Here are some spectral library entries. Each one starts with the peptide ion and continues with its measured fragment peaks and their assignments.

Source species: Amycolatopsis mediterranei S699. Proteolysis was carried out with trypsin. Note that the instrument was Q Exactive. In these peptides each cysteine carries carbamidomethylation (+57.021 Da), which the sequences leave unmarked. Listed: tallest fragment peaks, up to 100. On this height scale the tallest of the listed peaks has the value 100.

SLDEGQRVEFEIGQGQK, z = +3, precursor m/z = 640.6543
136.075 4
141.102 20
147.112 9 y(1)
169.097 16
173.091 5
173.128 94 a(2)
175.119 11
178.052 10
183.113 3 b(2)-H2O
183.149 3
185.165 4
186.087 4
186.123 18
200.138 5
201.087 42
201.122 20 b(2)
208.943 10
208.963 3
210.025 3
211.144 5
228.134 9
233.164 80
261.158 24
263.141 3
282.181 6
290.135 4
298.139 16 b(3)-H2O
316.151 4 b(3)
332.192 11 y(3)
341.218 3
361.199 4
411.220 4
420.238 3
429.241 3
432.235 6
464.747 4
490.740 3
517.270 18 y(5)
526.255 3
531.301 12
535.278 3
543.284 4
578.803 3
584.303 34
597.332 10
604.970 4
608.305 3
625.327 34
630.361 10 y(6)
631.312 3
696.362 11
699.354 3
716.375 3
717.382 23
738.385 26 y(13)(2+)
738.874 4
757.863 3
759.393 4 y(7)
793.896 3 y(14)-H2O(2+)
802.901 20 y(14)(2+)
825.409 16
851.407 4 y(15)-H2O(2+)
851.904 4 y(15)-NH3(2+)
860.416 100 y(15)(2+)
868.430 4 b(8)-NH3
870.464 55
874.413 3
885.466 11
896.441 4
900.550 4
906.460 4 y(8)
914.454 46
937.457 10
999.509 10
1070.543 14
1090.479 4
Confidence: 99%

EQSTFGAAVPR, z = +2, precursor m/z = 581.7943
84.045 25 Imm-E-H2O
84.081 25
86.097 41
92.017 4
92.967 3
101.071 4 Imm-Q
102.055 18 a(1)
110.071 13
120.081 20 Imm-F
127.086 29
129.066 27
129.102 55
130.065 5
131.118 11
136.076 11
145.096 4
147.076 10
155.081 4
159.091 10
161.092 3
167.093 4
171.077 9
171.149 4
173.092 15
175.119 21 y(1)
178.052 4
187.087 4
189.087 3
199.107 4
201.086 4
201.121 3
210.025 18
212.103 10
213.159 3
221.130 3
223.072 4
225.122 3
232.139 5
240.097 49 b(2)-H2O
241.080 5 b(2)-NH3
242.150 4 int AAV
244.129 11
255.145 12 y(2)-NH3
258.107 18 b(2)
258.160 14
272.170 46 y(2)
274.185 3
286.154 9
288.201 9
299.135 4
309.118 9
309.155 3
310.103 3
315.166 3
318.143 3
327.129 13 b(3)-H2O
371.238 12 y(3)
392.156 22
408.204 3
408.706 5
410.167 21
411.165 5
422.242 3
428.179 4 b(4)-H2O
442.276 19 y(4)
470.730 3
471.229 5
479.733 3
508.256 10
511.231 3
513.313 17 y(5)
515.279 9
529.275 4
557.236 4
564.277 4
570.238 4
570.334 100 y(6)
671.348 5
684.367 20
685.367 26
709.328 13
717.400 52 y(7)
771.396 30
772.403 45
773.394 11
815.395 13
816.405 31
817.398 5
818.452 26 y(8)
848.424 5
869.456 5
888.440 3
905.481 60 y(9)
958.470 20
959.449 17
960.434 9
Confidence: 99%

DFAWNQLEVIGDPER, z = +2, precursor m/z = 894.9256
159.091 28 Imm-W
178.052 18
207.652 84
235.105 15 a(2)
263.102 18 b(2)
334.138 17 b(3)
401.214 100 y(3)
573.258 42 y(5)
686.335 18 y(6)
785.405 19 y(7)
914.441 44 y(8)
1027.527 19 y(9)
1102.596 39
1269.618 23 y(11)
Confidence: 90%